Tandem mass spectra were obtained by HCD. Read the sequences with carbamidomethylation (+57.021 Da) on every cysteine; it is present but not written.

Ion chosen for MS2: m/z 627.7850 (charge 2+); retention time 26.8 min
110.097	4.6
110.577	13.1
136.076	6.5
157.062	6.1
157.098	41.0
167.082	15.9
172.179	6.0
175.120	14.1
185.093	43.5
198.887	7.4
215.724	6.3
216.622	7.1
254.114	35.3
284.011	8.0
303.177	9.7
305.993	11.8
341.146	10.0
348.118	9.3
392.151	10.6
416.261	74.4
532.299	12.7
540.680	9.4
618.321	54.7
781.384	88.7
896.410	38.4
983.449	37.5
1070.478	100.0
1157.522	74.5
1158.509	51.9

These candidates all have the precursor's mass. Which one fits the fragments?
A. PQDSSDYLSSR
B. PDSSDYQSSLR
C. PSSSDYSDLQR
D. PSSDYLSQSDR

PSSSDYSDLQR, labeled C. Totals of matched b and y ions: 3 for A, 2 for B, 10 for C and 5 for D.

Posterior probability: 99%
Interpreted peaks:
mz,ion
136.08,imm Y
157.10,a2
167.08,b2-H2O
175.12,y1
185.09,b2
254.11,b3-H2O
303.18,y2
341.15,b4-H2O
416.26,y3
618.32,y5
781.38,y6
896.41,y7
983.45,y8
1070.48,y9
1157.52,y10